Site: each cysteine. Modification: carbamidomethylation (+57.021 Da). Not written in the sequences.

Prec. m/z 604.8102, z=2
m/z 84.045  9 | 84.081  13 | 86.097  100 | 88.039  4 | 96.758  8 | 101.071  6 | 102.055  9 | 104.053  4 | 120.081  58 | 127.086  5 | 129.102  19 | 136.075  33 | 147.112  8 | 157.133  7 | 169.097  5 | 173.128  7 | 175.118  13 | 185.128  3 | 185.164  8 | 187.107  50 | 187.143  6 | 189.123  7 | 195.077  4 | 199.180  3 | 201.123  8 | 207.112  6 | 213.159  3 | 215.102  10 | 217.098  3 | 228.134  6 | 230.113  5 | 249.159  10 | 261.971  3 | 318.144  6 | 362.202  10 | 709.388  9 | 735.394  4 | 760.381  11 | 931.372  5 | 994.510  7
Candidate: DVDGLTFVSAGK (strong, 90%)
Molecular formula: C53H85N13O19
Mass error: -2.2 ppm
Intensity explained: 58%
Cleavages seen: 4 of 11
Neutral mass: 1207.606 Da
What each peak is:
ion	m/z
y1 +K	147.11
y4 +SAG	362.20
y7 +TFV	709.39
y10 +DGL	994.51
b2 +DV	215.10
y1-H2O	129.10
a1	88.04
a2	187.11
immonium K-NH3	84.08
immonium L/I	86.10
immonium F	120.08

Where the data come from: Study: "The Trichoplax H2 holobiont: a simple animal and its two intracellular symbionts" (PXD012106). This one is from Trichoplax sp. H2. Sample conditions: material: whole animals. Proteolysis: trypsin. The fragmentation method was HCD, and the measurements were made on Q Exactive.